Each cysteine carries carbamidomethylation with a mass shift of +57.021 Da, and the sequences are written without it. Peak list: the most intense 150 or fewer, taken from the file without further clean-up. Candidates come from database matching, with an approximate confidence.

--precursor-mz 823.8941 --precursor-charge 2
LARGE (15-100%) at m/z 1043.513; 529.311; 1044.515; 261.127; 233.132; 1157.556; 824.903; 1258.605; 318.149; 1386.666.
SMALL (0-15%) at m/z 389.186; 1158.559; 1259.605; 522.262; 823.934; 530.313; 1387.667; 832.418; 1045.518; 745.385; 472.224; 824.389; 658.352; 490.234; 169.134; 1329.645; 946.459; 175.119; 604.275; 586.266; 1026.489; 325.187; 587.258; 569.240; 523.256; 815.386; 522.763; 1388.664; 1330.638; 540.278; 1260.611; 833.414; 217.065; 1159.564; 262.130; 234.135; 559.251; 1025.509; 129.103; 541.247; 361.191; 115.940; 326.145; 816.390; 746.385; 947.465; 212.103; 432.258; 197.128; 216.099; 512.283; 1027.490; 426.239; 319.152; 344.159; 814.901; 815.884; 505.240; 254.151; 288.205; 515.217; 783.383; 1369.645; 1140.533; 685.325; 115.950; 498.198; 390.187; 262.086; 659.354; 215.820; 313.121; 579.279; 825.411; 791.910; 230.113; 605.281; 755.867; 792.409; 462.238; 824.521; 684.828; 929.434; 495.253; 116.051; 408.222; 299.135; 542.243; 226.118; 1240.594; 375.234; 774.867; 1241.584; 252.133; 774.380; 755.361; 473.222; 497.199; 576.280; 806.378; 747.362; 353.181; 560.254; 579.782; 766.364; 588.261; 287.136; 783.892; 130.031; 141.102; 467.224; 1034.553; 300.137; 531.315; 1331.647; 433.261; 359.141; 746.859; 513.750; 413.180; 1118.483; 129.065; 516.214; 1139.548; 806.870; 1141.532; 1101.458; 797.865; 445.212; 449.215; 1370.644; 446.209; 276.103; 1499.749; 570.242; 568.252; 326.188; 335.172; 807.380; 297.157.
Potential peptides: {"M[+15.9949]LGATNPNSSEPGSLR": "99%"}
Molecular formula: C66H111N21O26S
Explained intensity: 79%
Backbone bonds with an ion: 15 of 15
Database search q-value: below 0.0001
Organism: Ectocarpus siliculosus
Ions assigned:
175.119,y1
288.205,y2
375.234,y3
432.258,y4
529.311,y5
658.352,y6
745.385,y7
832.418,y8
946.459,y9
1043.513,y10
522.262,y10(2+)
1157.556,y11
579.279,y11(2+)
1258.605,y12
1329.645,y13
1386.666,y14
1499.749,y15
261.127,b2
318.149,b3
389.186,b4
490.234,b5
604.275,b6
1118.483,b11
512.283,y5-NH3
929.434,y9-NH3
1025.509,y10-H2O
1026.489,y10-NH3
513.750,y10-NH3(2+)
1139.548,y11-H2O
1140.533,y11-NH3
1240.594,y12-H2O
1369.645,y14-NH3
684.828,y14-H2O(2+)
685.325,y14-NH3(2+)
197.128,b2-CH4SO
254.151,b3-CH4SO
325.187,b4-CH4SO
426.239,b5-CH4SO
472.224,b5-H2O
540.278,b6-CH4SO
586.266,b6-H2O
1101.458,b11-NH3
233.132,a2
361.191,a4
462.238,a5
576.280,a6
129.065,internal GA
212.103,internal NP
216.099,internal TN
230.113,internal GAT
287.136,internal ATN
299.135,internal PNS
326.145,internal NPN
344.159,internal GATN
413.180,internal NPNS
234.135,a2 13C
262.130,b2 13C
319.152,b3 13C
326.188,b4-CH4SO 13C
390.187,b4 13C
433.261,y4 13C
473.222,b5-H2O 13C
522.763,y10(2+) 13C
530.313,y5 13C
531.315,y5 13C2
579.782,y11(2+) 13C
605.281,b6 13C
659.354,y6 13C
746.385,y7 13C
833.414,y8 13C
947.465,y9 13C
1027.490,y10-NH3 13C
1044.515,y10 13C
1045.518,y10 13C2
1141.532,y11-NH3 13C
1158.559,y11 13C
1159.564,y11 13C2
1259.605,y12 13C
1260.611,y12 13C2
1330.638,y13 13C
1331.647,y13 13C2
1370.644,y14-NH3 13C
1387.667,y14 13C
1388.664,y14 13C2

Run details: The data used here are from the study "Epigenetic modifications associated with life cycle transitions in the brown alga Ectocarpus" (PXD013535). The origin of the sample is Ectocarpus siliculosus. Experimental condition: strain: Ec32; material: histones from isolated nuclei; extract: acid-extracted histones, SDS-PAGE gel band, protease digest. Proteins were digested with trypsin. MS instrument: Q Exactive HF-X | fragmentation: HCD.